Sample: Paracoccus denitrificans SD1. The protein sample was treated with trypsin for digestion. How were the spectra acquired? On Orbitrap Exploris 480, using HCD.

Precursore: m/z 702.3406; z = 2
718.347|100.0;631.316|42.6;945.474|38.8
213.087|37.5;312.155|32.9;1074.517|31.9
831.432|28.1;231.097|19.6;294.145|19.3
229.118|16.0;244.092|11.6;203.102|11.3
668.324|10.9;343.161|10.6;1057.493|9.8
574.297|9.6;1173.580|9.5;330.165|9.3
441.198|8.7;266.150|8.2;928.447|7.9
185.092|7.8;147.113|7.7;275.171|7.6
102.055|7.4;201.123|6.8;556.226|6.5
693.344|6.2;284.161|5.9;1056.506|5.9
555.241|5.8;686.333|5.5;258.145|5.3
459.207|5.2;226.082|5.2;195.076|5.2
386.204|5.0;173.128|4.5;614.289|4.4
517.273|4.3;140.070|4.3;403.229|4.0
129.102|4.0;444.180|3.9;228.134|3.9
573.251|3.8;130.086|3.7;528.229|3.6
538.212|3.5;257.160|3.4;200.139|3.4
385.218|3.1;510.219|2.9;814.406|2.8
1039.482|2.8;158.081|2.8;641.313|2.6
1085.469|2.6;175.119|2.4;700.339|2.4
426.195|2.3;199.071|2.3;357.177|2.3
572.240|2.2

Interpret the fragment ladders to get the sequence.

Precursor m/z 702.3406 at 2+ works out to 1402.667 Da neutral mass.

y ions, from the C-terminus, starting at water plus a proton (19.018):
y1 147.113: +128.095 = K
y2 275.171: +128.058 = Q
y3 403.229: +128.058 = Q
y4 517.273: +114.044 = N
y5 574.297: +57.024 = G
y6 631.316: +57.019 = G
y7 718.347: +87.031 = S
y8 831.432: +113.085 = L/I
y9 945.474: +114.042 = N
y10 1074.517: +129.043 = E
y11 1173.580: +99.063 = V
Between the last y ion and the whole peptide (MH+): 230.09 = possibly E + T, or M + V

b ladder as read from the N-terminus, with a proton (1.007) as the base:
b2 231.097: +230.090 = possibly E + T, or M + V
b3 330.165: +99.068 = V
b4 459.207: +129.042 = E
b5 573.251: +114.044 = N
b6 686.333: +113.082 = L/I

These singly charged ions give only part of the sequence: (230.090 Da)VENLSGGNQQK. Mass does not tell L from I, so L stands for either.

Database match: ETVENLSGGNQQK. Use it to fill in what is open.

Gap 230.090 -> ET (230.090)
Peptide mass: 1402.669 Da (calculated).

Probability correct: 99%
Peak identities: 102.055 is a1+, 129.102 is y1-H2O+, 130.086 is y1-NH3+, 147.113 is y1+, 173.128 is TV-CO internal, 200.139 is NL-CO internal, 201.123 is TV internal, 203.102 is a2+, 213.087 is b2-H2O+, 226.082 is EN-H2O internal, 228.134 is NL internal, 229.118 is VE internal, 231.097 is b2+, 244.092 is EN internal, 257.160 is y2-H2O+, 258.145 is y2-NH3+, 275.171 is y2+, 312.155 is b3-H2O+, 330.165 is b3+, 343.161 is VEN internal, 357.177 is ENL internal, 385.218 is y3-H2O+, 386.204 is y3-NH3+, 403.229 is y3+, 441.198 is b4-H2O+, 459.207 is b4+, 517.273 is y4+, 555.241 is b5-H2O+, 556.226 is b5-NH3+, 573.251 is b5+, 574.297 is y5+, 614.289 is y6-NH3+, 631.316 is y6+, 668.324 is b6-H2O+, 686.333 is b6+, 700.339 is y7-H2O+, 718.347 is y7+, 814.406 is y8-NH3+, 831.432 is y8+, 928.447 is y9-NH3+, 945.474 is y9+, 1056.506 is y10-H2O+, 1057.493 is y10-NH3+, 1074.517 is y10+, 1173.580 is y11+